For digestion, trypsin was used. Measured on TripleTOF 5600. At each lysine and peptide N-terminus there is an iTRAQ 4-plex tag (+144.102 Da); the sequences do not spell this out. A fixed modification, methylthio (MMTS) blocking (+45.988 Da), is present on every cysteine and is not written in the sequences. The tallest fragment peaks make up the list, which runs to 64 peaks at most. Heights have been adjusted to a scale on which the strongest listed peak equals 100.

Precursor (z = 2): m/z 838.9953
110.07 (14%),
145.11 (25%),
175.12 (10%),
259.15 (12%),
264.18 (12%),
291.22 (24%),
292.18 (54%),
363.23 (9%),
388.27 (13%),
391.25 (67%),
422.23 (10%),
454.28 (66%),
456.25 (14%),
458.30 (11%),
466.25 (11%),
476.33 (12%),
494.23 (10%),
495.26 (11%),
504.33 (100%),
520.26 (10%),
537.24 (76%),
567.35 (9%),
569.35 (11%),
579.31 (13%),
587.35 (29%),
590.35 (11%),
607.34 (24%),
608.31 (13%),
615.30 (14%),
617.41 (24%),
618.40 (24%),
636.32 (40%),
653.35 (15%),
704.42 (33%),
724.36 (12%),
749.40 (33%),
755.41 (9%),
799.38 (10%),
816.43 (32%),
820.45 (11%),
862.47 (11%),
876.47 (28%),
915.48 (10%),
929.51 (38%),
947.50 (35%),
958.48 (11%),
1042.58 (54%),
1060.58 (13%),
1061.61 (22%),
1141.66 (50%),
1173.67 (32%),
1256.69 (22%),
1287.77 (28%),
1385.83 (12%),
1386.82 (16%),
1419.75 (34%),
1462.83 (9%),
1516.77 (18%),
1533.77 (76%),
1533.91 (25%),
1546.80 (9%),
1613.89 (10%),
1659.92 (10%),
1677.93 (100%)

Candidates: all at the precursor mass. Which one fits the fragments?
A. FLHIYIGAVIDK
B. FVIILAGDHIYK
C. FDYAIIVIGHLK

FVIILAGDHIYK, choice B.

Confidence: secure
Annotated peaks:
504.33: b_3
391.25: b_2
454.28: y_2
1042.58: y_8-H2O
292.18: b_1
929.51: y_7-H2O
947.50: y_7
704.42: y_4
1173.67: y_9
587.35: y_9^2
876.47: y_6
617.41: b_4
291.22: y_1
110.07: H immonium
1060.58: y_8
476.33: a_3
1385.83: y_11
264.18: a_1
567.35: y_3